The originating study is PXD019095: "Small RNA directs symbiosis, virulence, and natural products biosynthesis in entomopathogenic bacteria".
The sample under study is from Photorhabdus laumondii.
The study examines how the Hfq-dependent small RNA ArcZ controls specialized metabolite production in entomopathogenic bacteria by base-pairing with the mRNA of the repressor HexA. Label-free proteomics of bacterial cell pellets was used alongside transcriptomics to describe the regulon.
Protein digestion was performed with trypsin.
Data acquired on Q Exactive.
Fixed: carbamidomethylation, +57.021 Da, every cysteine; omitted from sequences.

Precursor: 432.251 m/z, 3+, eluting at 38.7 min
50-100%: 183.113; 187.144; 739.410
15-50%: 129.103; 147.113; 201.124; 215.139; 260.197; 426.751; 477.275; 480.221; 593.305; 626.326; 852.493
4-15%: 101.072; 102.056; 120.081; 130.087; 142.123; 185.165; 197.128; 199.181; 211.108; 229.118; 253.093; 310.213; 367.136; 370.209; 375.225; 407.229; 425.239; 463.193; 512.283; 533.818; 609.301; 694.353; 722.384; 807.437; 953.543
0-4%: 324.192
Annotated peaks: {"147.113": "y1 +K", "260.197": "y2 +L", "375.225": "y3 +D", "512.283": "y4 +H", "626.326": "y5 +N", "739.410": "y6 +L", "370.209": "y6^2", "852.493": "y7 +I", "426.751": "y7^2", "953.543": "y8 +T", "477.275": "y8^2", "533.818": "y9^2 +I", "229.118": "b2 +EV", "129.103": "y1-H2O", "130.087": "y1-NH3", "609.301": "y5-NH3", "722.384": "y6-NH3", "211.108": "b2-H2O", "324.192": "b3-H2O", "425.239": "b4-H2O", "102.056": "a1", "201.124": "a2", "187.144": "internal IT-CO", "197.128": "internal IT-H2O", "215.139": "internal IT", "253.093": "internal HD", "367.136": "internal NHD", "480.221": "internal LNHD"}
Best candidate: EVITILNHDLK
Chance of being right: 99%
Modifications: none
Calculated mass: 1293.7293 Da
Matched intensity: 79%
Cleavages seen: 9 of 10
Source protein: 4-hydroxythreonine-4-phosphate dehydrogenase (pdxA, A0A6L9JJT4)
Position in protein: 192-202